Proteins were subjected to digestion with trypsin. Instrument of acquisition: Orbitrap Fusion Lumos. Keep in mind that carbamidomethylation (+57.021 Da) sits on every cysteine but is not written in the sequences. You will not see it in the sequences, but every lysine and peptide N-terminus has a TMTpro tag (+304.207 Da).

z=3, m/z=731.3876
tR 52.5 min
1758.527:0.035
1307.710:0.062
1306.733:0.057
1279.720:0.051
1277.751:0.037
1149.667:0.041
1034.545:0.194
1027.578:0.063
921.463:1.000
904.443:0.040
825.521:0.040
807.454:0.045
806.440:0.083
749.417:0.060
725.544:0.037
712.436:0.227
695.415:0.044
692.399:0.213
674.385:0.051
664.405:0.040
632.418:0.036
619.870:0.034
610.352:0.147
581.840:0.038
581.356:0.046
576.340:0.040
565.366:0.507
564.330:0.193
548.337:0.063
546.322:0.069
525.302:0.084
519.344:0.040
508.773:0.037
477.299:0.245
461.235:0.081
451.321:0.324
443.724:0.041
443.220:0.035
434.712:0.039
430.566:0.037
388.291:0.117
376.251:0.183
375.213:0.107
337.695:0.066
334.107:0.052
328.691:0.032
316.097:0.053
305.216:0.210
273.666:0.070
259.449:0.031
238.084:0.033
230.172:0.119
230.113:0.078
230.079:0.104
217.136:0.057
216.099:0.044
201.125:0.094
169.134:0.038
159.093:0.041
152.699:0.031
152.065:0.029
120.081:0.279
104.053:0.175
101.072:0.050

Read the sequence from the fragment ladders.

The neutral mass is 2191.141 Da for the 3+ precursor at m/z 731.3876.

y series (read from the C-terminus; start 19.018, water plus a proton):
y1 451.321: +432.303 = K(+304.21)
y2 565.366: +114.045 = N
y3 712.436: +147.070 = F
y4 825.521: +113.085 = L/I
y6 1027.578: +202.057 = perhaps D + S (order unknown)
Subtract the last y ion from the whole peptide (MH+): 1164.57 = unidentified residues

b ladder, read from the N-terminal end, beginning with a proton (1.007):
b1 376.251: +375.244 = A with the terminal +304.21
b2 477.299: +101.048 = T
b3 564.330: +87.031 = S
b4 692.399: +128.069 = Q
b5 749.417: +57.018 = G
b6 806.440: +57.023 = G
b7 921.463: +115.023 = D
b8 1034.545: +113.082 = L/I

Given the precursor mass, the b ion at 1034.545 and the y ion at 1027.578 break bonds that are 131.03 apart: M

Sequence with mass gaps: ATSQGGDLM(202.057 Da)LFNK. Any L could be I.

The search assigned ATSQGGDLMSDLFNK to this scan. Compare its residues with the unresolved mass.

202.057 = SD (calculated 202.059)
Calculated mass 2191.144 Da; observed 2191.141 Da.

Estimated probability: 0.90
Matched peaks:
- immonium Q, 101.072
- immonium M, 104.053
- immonium F, 120.081
- internal SQ, 216.099
- internal GGD, 230.079
- tag ion, 305.216
- internal MSD-18, 316.097
- internal MSD, 334.107
- b1, 376.251
- y1, 451.321
- b2, 477.299
- b3-18, 546.322
- y2-17, 548.337
- b3, 564.330
- y2, 565.366
- b4-18, 674.385
- b4, 692.399
- y3-17, 695.415
- y3, 712.436
- b5, 749.417
- b6, 806.440
- y4, 825.521
- b7-17, 904.443
- b7, 921.463
- y6, 1027.578
- b8, 1034.545